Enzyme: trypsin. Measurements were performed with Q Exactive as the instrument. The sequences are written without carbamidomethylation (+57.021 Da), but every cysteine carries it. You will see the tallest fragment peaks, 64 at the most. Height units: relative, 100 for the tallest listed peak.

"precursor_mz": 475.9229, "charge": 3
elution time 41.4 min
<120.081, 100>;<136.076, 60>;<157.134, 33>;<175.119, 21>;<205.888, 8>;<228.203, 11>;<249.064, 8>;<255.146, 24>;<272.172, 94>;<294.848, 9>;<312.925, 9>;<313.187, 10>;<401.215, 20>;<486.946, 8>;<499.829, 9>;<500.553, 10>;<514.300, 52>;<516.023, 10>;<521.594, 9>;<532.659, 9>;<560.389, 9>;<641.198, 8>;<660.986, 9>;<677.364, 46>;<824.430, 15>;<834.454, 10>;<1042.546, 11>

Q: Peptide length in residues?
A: Residue count: 12.

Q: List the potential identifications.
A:
1. AIQAAFFYLEPR, high

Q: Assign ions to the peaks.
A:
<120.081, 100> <imm. F>;<136.076, 60> <imm. Y>;<157.134, 33> <a2>;<175.119, 21> <y1>;<205.888, 8> <unknown>;<228.203, 11> <unknown>;<249.064, 8> <unknown>;<255.146, 24> <y2-NH3>;<272.172, 94> <y2>;<294.848, 9> <unknown>;<312.925, 9> <unknown>;<313.187, 10> <b3>;<401.215, 20> <y3>;<486.946, 8> <unknown>;<499.829, 9> <unknown>;<500.553, 10> <unknown>;<514.300, 52> <y4>;<516.023, 10> <unknown>;<521.594, 9> <unknown>;<532.659, 9> <unknown>;<560.389, 9> <unknown>;<641.198, 8> <unknown>;<660.986, 9> <unknown>;<677.364, 46> <y5>;<824.430, 15> <y6>;<834.454, 10> <unknown>;<1042.546, 11> <y8>